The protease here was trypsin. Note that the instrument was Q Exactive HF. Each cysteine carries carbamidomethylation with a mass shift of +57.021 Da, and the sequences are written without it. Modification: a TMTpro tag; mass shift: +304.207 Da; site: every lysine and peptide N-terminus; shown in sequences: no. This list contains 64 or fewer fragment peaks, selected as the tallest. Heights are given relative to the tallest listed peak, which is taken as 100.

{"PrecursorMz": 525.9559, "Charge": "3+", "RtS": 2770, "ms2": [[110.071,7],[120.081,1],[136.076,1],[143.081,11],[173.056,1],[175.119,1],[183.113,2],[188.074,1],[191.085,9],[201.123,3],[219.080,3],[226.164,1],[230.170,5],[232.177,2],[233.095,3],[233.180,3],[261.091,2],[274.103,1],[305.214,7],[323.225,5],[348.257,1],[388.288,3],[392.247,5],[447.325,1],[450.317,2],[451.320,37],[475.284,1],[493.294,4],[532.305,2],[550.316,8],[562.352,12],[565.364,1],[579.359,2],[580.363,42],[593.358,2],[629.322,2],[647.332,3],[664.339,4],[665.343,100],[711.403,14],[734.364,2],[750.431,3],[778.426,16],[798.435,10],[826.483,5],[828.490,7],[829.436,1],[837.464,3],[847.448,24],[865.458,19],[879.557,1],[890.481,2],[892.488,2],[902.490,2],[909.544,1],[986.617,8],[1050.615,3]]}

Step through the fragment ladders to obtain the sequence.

Precursor: m/z 525.9559; charge: 3+; neutral mass: 1574.846 Da.

Beginning at water plus a proton (19.018), read the y ions from the C-terminus:
y1 451.320: +432.302 = K(+304.21)
y2 580.363: +129.043 = E
y3 711.403: +131.040 = M
y4 798.435: +87.032 = S
From the last y ion up to MH+: 777.42 = residues left unassigned

b ions, from the N-terminus, starting at a proton (1.007):
b1 392.247: +391.240 = S with the terminal +304.21
b2 493.294: +101.047 = T
b3 550.316: +57.022 = G
b4 665.343: +115.027 = D
b5 778.426: +113.083 = L/I
b6 865.458: +87.032 = S
Last b ion to MH+ minus water: 692.38 = residues left unassigned

The sequence assigned to this spectrum is STGDISMEK, and its computed mass is 1574.847 Da. Caveat: nothing in these steps tells L from I.

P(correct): 0.99
Peak labels:
ion	m/z
internal GD	173.056
internal IS-H2O	183.113
internal SM-CO	191.085
internal IS	201.123
internal SM	219.080
y1 2+	226.164
internal ME-CO	233.095
internal ME	261.091
internal TGD	274.103
tag ion	305.214
b1	392.247
y1	451.320
b2-H2O	475.284
b2	493.294
b3-H2O	532.305
b3	550.316
y2-H2O	562.352
y2	580.363
b4-H2O	647.332
b4	665.343
y3	711.403
a5	750.431
b5	778.426
y4	798.435
a6	837.464
b6-H2O	847.448
b6	865.458